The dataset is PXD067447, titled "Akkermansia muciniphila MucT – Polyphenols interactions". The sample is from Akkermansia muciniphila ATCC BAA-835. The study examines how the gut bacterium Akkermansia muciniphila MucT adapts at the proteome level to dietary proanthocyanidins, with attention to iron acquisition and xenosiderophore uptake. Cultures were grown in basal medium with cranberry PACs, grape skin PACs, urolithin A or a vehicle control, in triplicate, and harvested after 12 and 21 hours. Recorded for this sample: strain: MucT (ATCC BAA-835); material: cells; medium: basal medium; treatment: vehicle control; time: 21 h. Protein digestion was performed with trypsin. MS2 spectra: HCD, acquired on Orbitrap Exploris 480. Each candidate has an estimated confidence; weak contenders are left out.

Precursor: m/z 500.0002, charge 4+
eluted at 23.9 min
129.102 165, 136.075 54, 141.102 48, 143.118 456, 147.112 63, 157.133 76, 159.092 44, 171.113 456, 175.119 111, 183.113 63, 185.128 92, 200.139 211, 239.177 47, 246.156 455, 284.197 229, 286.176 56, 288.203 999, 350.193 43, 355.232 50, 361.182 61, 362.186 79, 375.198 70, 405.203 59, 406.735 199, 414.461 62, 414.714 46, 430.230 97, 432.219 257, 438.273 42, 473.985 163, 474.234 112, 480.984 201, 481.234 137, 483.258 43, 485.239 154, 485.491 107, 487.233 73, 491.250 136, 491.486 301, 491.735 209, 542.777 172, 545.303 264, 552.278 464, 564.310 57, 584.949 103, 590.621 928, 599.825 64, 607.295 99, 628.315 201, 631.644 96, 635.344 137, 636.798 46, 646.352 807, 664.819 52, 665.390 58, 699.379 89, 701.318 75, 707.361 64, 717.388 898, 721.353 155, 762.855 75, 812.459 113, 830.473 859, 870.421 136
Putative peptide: NLDGRIDEMRVWHEAR
Confidence in the match: 0.99
Mods: none
Chemical formula: C84H133N29O26S
Calculated monoisotopic mass: 1995.9697 Da
Explained intensity: 27%
Cleavages seen: 9 of 15
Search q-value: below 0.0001
Protein match: chitinase (Amuc_2164, B2UPU3)
Position in protein: 698-713
Species: Akkermansia muciniphila
Measured neutral mass: 1995.972 Da
Order not fixed by the main ion series: G4-R5, I6-D7, M9-H13
Marked peaks: 590.621 [y14+++], 552.278 [y13+++], 246.156 [y2], 200.139 [a2], 628.315 [y15+++], 542.777 [y8++], 721.353 [y11++], 481.234 [y11+++], 175.119 [y1], 607.295 [y9++], 362.186 [y8+++], 375.198 [y3], 414.461 [y13++++], 405.203 [y9+++], 414.714 [y13++++ isotope], 159.092 [Imm-W]
Further peaks fit a co-eluting peptide: AVLATLADAR (2+, m/z 500.79): 171.113 [b2], 284.197 [b3], 355.232 [b4], 361.182 [y3], 432.219 [y4], 545.303 [y5], 646.352 [y6], 717.388 [y7], 830.473 [y8]